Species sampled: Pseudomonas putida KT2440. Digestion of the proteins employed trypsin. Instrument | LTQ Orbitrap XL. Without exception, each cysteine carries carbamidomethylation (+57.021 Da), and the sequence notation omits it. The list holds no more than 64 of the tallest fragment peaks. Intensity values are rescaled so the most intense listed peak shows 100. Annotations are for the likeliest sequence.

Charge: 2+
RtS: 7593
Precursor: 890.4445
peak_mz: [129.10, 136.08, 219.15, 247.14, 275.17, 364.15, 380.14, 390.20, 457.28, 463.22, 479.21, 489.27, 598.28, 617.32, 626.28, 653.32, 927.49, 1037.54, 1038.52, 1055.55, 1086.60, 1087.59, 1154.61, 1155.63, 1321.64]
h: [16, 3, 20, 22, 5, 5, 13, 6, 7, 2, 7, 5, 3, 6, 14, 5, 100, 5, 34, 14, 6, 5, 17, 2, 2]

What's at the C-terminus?
K, that is, lysine.

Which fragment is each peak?
y2 +QK 275.17 | y3 +D 390.20 | y4 +V 489.27 | y5 +Q 617.32 | y8 +PNV 927.49 | y9 +Q 1055.55 | y10 +V 1154.61 | b2 +VF 247.14 | b4 +TD 463.22 | b5 +Y 626.28 | y1-H2O 129.10 | y9-H2O 1037.54 | y9-NH3 1038.52 | a2 219.15 | a5 598.28 | int(FTD) 364.15 | int(TDY) 380.14 | int(TDYV) 479.21 | int(PNVQVD) 653.32 | imm(Y) 136.08

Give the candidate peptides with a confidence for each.
1) VFTDYVQPNVQVDQK (confidence 99%)

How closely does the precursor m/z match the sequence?
From the calculated m/z, 890.4492, an error of -5.3 ppm follows.

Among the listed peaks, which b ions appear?
b2, b4 and b5.

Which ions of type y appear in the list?
y2, y3, y4, y5, y8, y9 and y10.

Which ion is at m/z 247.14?
You are looking at b2 at m/z 247.14, which corresponds to the first 2 residues (VF), charge 1+.